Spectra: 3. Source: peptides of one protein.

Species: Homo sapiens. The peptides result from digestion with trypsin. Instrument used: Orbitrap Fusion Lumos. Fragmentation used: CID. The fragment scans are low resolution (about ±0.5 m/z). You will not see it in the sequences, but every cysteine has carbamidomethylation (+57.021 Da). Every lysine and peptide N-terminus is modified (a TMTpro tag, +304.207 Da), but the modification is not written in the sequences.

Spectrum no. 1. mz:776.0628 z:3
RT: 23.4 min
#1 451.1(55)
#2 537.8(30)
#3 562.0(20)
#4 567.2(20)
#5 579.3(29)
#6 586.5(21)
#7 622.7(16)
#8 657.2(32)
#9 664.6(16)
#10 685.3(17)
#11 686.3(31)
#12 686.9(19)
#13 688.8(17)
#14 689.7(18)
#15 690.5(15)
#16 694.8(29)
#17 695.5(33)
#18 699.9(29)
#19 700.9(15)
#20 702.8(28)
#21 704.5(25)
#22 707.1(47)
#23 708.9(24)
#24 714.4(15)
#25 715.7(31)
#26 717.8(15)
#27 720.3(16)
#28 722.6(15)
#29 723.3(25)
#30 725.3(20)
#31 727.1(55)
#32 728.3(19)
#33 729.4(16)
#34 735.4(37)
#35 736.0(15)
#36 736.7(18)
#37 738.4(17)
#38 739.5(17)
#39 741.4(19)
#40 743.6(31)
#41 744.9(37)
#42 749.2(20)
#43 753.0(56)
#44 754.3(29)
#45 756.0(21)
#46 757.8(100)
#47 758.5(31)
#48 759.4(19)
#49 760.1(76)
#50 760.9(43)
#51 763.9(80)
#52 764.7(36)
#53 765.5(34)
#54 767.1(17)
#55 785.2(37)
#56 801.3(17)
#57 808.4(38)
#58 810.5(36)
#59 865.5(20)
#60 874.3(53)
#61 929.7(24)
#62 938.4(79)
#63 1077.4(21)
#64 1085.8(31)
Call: QSHQECSTQQTQQK - high
Explained peaks: 451.1 is y_1; 537.8 is b_6^2; 579.3 is y_2; 657.2 is b_3; 695.5 is b_9^2; 707.1 is y_3 or y_9^2; 760.1 is b_10^2; 785.2 is b_4; 808.4 is y_4; 810.5 is b_11^2; 874.3 is b_12^2; 938.4 is b_13^2

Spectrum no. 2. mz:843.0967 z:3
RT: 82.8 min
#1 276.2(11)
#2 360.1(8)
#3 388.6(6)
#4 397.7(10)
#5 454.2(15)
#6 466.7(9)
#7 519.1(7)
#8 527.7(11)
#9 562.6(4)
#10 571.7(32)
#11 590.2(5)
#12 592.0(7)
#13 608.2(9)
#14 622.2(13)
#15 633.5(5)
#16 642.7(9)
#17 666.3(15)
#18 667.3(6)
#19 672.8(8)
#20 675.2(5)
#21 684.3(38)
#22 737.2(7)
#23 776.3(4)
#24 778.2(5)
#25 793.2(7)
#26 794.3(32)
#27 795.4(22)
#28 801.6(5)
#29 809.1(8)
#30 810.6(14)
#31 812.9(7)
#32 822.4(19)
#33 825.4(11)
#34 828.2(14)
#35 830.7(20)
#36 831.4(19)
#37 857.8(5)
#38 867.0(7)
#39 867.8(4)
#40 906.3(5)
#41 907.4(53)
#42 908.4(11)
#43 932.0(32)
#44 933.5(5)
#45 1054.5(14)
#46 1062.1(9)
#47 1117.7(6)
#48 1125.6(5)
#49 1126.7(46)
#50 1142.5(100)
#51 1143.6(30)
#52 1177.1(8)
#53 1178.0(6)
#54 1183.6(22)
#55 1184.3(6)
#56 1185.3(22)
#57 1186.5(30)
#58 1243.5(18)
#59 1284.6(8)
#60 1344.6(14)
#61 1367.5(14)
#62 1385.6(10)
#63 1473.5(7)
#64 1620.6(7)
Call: TTTWLFETTPLHEFNETR - high
Explained peaks: 276.2 is y_2; 397.7 is b_4^2; 454.2 is b_5^2; 466.7 is y_7^2; 519.1 is y_4; 527.7 is b_6^2; 571.7 is y_9^2; 590.2 is b_3-18; 608.2 is b_3; 622.2 is y_10^2; 666.3 is y_5; 667.3 is y_5+i; 672.8 is y_11^2; 684.3 is b_9-18^2; 737.2 is y_12^2; 776.3 is b_4-18; 778.2 is y_6-17; 794.3 is b_4; 867.0 is b_12^2; 907.4 is b_5; 908.4 is b_5+i; 1054.5 is b_6; 1062.1 is b_15^2; 1117.7 is b_16-18^2; 1126.7 is b_16^2; 1142.5 is y_9; 1143.6 is y_9+i; 1177.1 is b_17^2; 1183.6 is b_7; 1243.5 is y_10; 1284.6 is b_8; 1344.6 is y_11; 1385.6 is b_9; 1473.5 is y_12; 1620.6 is y_13

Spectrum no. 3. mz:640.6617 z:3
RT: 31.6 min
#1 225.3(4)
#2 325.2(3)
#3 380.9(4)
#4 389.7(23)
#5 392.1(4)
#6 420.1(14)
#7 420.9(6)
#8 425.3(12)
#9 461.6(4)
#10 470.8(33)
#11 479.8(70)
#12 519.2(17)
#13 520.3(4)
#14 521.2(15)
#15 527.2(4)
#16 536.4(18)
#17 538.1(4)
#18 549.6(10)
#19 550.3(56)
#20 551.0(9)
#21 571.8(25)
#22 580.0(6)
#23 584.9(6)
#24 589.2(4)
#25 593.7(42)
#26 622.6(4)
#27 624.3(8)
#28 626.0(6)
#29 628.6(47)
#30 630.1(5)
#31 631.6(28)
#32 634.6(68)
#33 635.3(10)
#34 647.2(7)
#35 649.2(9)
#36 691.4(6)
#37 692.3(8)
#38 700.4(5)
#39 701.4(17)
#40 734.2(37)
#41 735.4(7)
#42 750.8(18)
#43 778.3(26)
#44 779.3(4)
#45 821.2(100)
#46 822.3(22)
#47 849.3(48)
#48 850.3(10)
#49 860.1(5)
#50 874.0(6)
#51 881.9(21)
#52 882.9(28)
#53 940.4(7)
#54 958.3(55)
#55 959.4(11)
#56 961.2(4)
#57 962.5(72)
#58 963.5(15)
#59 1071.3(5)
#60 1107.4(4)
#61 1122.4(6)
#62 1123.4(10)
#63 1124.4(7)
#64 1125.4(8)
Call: SEQEAIHSSQVGTSR - high
Explained peaks: 389.7 is b_4^2; 392.1 is b_1; 420.1 is y_4; 425.3 is b_5^2; 470.8 is y_9-18^2; 479.8 is y_9^2; 519.2 is y_5; 520.3 is y_5+i; 521.2 is b_2; 527.2 is y_10-18^2; 536.4 is y_10^2; 550.3 is b_7^2; 571.8 is y_11^2; 593.7 is b_8^2; 634.6 is parent-18^3; 647.2 is y_6; 649.2 is b_3; 692.3 is b_10-18^2; 700.4 is y_13^2; 701.4 is b_10^2; 734.2 is y_7; 735.4 is y_7+i; 750.8 is b_11^2; 778.3 is b_4; 821.2 is y_8; 822.3 is y_8+i; 849.3 is b_5; 850.3 is b_5+i; 940.4 is y_9-18; 958.3 is y_9; 959.4 is y_9+i; 962.5 is b_6; 963.5 is b_6+i; 1071.3 is y_10; 1125.4 is y_11-17

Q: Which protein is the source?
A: Xin actin-binding repeat-containing protein 2 (XIRP2, A4UGR9).